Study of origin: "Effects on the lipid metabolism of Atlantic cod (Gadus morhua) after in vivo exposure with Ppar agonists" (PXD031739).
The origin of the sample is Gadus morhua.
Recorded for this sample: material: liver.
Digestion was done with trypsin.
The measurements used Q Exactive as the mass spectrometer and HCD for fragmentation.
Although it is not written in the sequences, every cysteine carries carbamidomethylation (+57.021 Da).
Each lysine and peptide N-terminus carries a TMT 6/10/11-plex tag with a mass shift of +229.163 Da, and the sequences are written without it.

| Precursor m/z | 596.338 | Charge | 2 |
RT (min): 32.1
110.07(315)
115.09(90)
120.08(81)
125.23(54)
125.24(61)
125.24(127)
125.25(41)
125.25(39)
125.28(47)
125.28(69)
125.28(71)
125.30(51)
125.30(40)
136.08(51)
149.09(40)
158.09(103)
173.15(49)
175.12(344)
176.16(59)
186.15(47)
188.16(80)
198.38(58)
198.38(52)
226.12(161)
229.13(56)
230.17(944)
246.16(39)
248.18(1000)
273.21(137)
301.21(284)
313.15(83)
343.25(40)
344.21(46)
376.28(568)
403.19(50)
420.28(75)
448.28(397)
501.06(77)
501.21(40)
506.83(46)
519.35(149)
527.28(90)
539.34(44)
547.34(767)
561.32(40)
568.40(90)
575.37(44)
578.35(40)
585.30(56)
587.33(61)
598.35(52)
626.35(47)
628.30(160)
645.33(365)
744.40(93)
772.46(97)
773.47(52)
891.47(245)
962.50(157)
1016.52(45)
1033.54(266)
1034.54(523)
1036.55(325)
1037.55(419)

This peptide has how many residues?
The peptide is 9 residues long.

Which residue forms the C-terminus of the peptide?
Arginine (R).

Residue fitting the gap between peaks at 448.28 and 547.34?
A residue mass of 99.07, that of valine (V), matches the observed gap of 99.06.

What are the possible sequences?
1. AFVPQSSAR: 99%

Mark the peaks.
whole tag: 230.17
b3: 547.34
b2: 448.28
y6: 645.33
y1: 175.12
b1: 301.21
y8: 891.47
y6-NH3: 628.30
a3: 519.35
a1: 273.21
y1-NH3: 158.09
b5: 772.46
y7: 744.40
int. PQS: 313.15
F immonium: 120.08
a2: 420.28
precursor-H2O++: 587.33
y2-NH3: 229.13
y4-NH3: 403.19
y2: 246.16

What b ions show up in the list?
b1, b2, b3 and b5.

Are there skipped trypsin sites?
No, none.

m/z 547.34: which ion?
m/z 547.34: b3, the first 3 residues (AFV), charge 1+.